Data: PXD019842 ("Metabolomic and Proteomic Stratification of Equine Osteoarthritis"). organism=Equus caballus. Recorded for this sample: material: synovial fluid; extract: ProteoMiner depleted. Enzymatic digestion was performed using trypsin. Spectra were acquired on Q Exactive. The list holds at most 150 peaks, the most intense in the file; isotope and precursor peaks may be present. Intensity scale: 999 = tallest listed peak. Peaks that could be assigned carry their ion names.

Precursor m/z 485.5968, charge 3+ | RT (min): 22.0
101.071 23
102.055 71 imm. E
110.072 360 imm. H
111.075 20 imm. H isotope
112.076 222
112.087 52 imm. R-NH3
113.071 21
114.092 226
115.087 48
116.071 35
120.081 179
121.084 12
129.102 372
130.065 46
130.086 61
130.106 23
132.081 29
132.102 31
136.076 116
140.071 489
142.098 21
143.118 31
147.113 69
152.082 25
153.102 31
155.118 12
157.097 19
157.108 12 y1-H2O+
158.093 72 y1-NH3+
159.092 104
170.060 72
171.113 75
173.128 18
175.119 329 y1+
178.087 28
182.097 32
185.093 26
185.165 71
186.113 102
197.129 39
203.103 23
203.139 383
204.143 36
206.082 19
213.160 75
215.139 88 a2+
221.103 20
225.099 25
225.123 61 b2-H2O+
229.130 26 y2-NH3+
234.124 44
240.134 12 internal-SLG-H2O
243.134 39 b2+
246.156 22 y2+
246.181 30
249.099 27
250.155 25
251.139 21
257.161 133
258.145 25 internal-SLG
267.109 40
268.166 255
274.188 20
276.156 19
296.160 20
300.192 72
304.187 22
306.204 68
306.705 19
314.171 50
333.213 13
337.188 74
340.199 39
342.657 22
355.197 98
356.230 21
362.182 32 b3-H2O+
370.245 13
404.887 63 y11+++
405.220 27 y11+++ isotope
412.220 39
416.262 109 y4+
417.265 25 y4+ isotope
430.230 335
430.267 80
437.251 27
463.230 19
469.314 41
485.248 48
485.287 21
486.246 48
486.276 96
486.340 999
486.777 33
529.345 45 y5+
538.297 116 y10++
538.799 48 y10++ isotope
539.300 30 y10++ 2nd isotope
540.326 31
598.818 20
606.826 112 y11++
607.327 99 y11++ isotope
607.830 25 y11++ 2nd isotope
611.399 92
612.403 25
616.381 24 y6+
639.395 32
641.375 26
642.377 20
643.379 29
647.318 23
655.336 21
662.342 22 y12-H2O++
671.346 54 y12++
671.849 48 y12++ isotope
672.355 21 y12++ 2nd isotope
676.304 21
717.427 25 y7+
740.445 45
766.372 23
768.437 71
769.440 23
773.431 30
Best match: LEHSRDTSLGLAR, 99%
Mods: none; Calculated monoisotopic mass: 1453.7637 Da; Error: +3.3 ppm; Bond coverage: 9 of 12; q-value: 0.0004; Protein: Complement C3 (C3, F7BTW7); Protein's organism: Equus caballus; Observed mass: 1453.769 Da; Residues whose order the peaks leave open: S4-D6, G10-L11